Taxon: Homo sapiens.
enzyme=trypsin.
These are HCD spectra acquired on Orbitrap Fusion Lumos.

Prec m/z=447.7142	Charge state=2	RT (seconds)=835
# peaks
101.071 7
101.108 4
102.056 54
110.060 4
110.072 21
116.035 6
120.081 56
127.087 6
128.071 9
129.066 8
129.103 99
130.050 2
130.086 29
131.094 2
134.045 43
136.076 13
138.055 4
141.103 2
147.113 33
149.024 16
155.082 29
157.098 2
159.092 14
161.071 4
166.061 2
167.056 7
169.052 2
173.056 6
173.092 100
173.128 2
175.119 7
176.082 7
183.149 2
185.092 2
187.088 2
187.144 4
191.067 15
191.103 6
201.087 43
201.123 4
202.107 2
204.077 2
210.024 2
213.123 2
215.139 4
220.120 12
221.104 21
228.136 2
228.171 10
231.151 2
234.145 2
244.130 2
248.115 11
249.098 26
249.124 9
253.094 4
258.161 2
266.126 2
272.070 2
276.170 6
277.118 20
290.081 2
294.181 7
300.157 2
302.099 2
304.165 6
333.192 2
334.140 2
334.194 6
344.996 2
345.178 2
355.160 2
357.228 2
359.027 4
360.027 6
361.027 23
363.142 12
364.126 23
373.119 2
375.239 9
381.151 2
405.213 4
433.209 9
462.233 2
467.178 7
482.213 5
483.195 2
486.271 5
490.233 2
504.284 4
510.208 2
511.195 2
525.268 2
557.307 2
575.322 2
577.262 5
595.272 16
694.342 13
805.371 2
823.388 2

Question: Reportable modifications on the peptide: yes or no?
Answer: Negative.

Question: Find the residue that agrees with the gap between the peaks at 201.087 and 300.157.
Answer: A residue mass of 99.068, that of valine (V), matches the observed gap of 99.070.

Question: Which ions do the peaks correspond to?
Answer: y1 = 134.045; y2 = 191.067; y4 = 467.178; y5 = 595.272; y6 = 694.342; y7 = 823.388; b2 = 201.087; b3 = 300.157; b5 = 575.322; y1-H2O = 116.035; y2-H2O = 173.056; y3-H2O = 302.099; y5-H2O = 577.262; y7-H2O = 805.371; b5-H2O = 557.307; a2 = 173.092; int FEG = 334.140; int VKF = 375.239; int KFE = 405.213; int KFEG = 462.233; int EVKF = 504.284; K immonium = 101.108; E immonium = 102.056; F immonium = 120.081

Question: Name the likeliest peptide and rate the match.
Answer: AEVKFEGD [0.99]

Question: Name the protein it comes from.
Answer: Green fluorescent protein (GFP, P42212, Aequorea victoria), residues 110 to 117.